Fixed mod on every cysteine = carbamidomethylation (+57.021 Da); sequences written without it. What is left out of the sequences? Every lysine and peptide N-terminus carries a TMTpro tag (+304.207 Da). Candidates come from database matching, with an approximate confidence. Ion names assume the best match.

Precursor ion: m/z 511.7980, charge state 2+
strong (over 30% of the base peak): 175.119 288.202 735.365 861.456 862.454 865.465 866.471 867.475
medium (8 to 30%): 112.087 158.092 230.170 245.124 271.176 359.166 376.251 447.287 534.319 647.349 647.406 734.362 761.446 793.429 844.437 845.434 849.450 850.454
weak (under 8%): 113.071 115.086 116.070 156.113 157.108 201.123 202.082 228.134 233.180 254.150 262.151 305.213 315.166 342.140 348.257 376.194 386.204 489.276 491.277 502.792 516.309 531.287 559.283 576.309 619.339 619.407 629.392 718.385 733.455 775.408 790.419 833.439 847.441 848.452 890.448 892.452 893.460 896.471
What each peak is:
- y_1, 175.119
- y_2, 262.151
- y_3, 376.194
- y_4, 489.276
- y_5, 576.309
- y_6, 647.349
- b_1, 376.251
- b_2, 447.287
- b_3, 534.319
- b_4, 647.406
- b_5, 761.446
- y_1-18, 157.108
- y_1-17, 158.092
- y_2-17, 245.124
- y_3-17, 359.166
- y_5-17, 559.283
- b_3-18, 516.309
- b_4-18, 629.392
- a_1, 348.257
- a_4, 619.407
- a_5, 733.455
- precursor-18^2, 502.792
- internal SLN, 315.166
- internal ASLN, 386.204
- immonium R-17, 112.087
- cleaved tag, 305.213
Likeliest peptide: AASLNSR
Assignment confidence: 0.99
Modifications: only the fixed ones
Elemental formula: C36[13C]7H76N12[15N]2O14
Monoisotopic mass: 1021.5841 Da
Backbone bonds with an ion: 6 of 6
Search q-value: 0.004
Protein: Serine protease 1 (PRSS1, P00760)
Position in protein: 116-122
Taxon: Bos taurus
Precursor neutral mass: 1021.581 Da
Stretches of unproven order: none

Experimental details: The sample was taken from Homo sapiens. Digested with trypsin. These are HCD spectra acquired on Orbitrap Exploris 480.